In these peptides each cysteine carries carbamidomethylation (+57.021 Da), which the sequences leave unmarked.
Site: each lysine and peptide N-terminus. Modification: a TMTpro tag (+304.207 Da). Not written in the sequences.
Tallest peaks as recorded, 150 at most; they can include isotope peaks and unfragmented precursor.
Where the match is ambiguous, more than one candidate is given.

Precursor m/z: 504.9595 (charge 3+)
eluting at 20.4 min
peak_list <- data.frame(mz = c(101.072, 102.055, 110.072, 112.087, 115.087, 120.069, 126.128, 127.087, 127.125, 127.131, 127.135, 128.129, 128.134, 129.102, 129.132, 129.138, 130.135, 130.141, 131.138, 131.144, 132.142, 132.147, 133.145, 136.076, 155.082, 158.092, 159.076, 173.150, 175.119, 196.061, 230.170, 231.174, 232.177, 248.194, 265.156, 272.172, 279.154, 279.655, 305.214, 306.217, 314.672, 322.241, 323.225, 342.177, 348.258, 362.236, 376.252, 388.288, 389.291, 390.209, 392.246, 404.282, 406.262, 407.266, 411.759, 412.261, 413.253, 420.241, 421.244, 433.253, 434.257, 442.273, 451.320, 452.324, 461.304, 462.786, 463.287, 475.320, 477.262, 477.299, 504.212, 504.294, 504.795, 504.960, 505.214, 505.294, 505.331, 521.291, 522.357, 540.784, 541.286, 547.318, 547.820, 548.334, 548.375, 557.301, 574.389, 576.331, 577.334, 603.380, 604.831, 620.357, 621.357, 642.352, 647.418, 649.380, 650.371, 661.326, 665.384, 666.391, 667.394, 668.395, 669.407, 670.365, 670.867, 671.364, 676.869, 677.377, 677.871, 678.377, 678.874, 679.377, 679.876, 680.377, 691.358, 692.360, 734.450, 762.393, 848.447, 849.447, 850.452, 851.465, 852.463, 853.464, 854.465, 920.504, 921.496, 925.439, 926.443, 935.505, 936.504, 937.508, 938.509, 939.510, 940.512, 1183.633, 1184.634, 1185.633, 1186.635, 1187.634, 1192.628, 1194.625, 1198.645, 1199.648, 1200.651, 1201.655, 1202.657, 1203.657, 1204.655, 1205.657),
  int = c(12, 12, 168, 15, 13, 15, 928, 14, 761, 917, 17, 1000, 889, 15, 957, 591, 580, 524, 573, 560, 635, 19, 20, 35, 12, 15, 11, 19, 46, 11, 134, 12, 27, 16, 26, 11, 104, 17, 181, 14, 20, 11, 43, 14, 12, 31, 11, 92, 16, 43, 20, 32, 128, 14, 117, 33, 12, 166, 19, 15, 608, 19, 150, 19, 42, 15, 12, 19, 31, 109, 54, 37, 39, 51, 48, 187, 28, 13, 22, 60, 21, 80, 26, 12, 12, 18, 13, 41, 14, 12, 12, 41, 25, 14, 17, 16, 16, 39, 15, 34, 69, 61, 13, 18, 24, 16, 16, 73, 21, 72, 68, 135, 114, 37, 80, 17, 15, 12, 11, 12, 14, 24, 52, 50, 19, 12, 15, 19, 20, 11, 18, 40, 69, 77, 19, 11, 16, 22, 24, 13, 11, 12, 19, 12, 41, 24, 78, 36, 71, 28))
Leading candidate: DGVDASGRK (near certain)
PTMs: only the fixed ones; Formula: C51[13C]14H111N15[15N]4O21; Calculated monoisotopic mass: 1511.8553 Da; Mass error: +0.9 ppm; Explained intensity: 69%; Backbone bonds with an ion: 6 of 8; Observed mass: 1511.857 Da
Explained peaks: immonium R-NH3 (112.087), reporter ion (126.128), reporter ion (127.125), reporter ion (127.131), reporter ion (127.135), reporter ion (128.129), reporter ion (128.134), reporter ion (129.132), reporter ion (129.138), reporter ion (130.135), reporter ion (130.141), reporter ion (131.138), reporter ion (131.144), reporter ion (132.142), reporter ion (132.147), reporter ion (133.145), cleaved tag (305.214), cleaved tag+i (306.217), a1 (392.246), y5(2+) (411.759), y5(2+)+i (412.261), b1 (420.241), b1+i (421.244), y1 (451.320), y1+i (452.324), b2 (477.262), precursor(3+) (504.960), y8(2+) (547.318), y8(2+)+i (547.820), a3 (548.334), b3 (576.331), b3+i (577.334), y3-NH3 (647.418), b4 (691.358), b4+i (692.360), y4-NH3 (734.450), b5 (762.393), y6-NH3 (920.504)

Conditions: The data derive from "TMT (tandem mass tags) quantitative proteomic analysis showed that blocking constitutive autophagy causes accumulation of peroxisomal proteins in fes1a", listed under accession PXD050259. The sample material stems from Arabidopsis thaliana. Recorded for this sample: material: seedlings; medium: MS solid medium. The protease here was trypsin. The instrument was Q Exactive HF, and the fragmentation method was HCD.